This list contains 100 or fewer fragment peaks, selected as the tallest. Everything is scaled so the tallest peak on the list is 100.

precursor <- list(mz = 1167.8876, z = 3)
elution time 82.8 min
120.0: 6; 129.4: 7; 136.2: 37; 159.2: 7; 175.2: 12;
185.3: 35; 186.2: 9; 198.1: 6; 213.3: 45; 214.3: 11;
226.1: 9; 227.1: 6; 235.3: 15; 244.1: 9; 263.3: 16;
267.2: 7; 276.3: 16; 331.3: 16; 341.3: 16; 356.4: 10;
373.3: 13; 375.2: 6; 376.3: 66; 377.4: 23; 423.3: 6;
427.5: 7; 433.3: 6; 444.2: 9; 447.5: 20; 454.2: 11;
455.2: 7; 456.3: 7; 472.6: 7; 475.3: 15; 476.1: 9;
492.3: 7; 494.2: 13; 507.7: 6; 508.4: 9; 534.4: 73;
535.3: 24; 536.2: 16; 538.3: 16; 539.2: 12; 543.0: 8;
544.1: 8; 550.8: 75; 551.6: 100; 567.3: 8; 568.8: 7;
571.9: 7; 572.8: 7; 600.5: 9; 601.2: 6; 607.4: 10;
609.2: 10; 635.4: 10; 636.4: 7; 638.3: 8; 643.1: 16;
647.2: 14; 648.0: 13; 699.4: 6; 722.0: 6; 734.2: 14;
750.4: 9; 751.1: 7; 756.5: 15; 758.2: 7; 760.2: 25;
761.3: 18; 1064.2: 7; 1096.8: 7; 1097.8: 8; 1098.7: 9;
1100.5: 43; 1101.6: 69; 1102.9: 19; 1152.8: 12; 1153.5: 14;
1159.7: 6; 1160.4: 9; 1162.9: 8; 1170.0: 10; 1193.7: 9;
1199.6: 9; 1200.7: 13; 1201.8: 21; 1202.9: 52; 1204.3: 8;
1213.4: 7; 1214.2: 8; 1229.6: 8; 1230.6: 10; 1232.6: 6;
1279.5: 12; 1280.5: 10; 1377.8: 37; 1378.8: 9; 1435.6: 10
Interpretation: LVYVC(+57.02)DPVMGDKWN(+0.98)GEGSMYVPQDLLPVYR
Estimated confidence: 80%
Other candidates: something else [20%]
Observed mass: 3500.641 Da
Interpreted peaks: y1 at 175.2, y4 at 534.4, y9 at 1100.5, y9²⁺ at 550.8, y10 at 1199.6, y10²⁺ at 600.5, y21²⁺ at 1213.4, b2 at 213.3, b3 at 376.3, b4 at 475.3, b5 at 635.4, b6 at 750.4, b12 at 1377.8, b21²⁺ at 1201.8, y21-H2O²⁺ at 1204.3, a2 at 185.3, a5 at 607.4, immonium Y at 136.2, immonium W at 159.2, b3 isotope at 377.4, y4 isotope at 535.3, b12 isotope at 1378.8

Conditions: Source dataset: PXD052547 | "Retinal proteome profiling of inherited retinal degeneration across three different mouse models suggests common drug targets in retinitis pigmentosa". The analysed material came from Mus musculus. The sample: material: retina; genotype: RhoP23H/WT heterozygous; health: retinitis pigmentosa model (autosomal dominant). The enzyme used for digestion was trypsin. Instrument and fragmentation method: Orbitrap Fusion Lumos, HCD. Fragment tolerance: 0.5 m/z.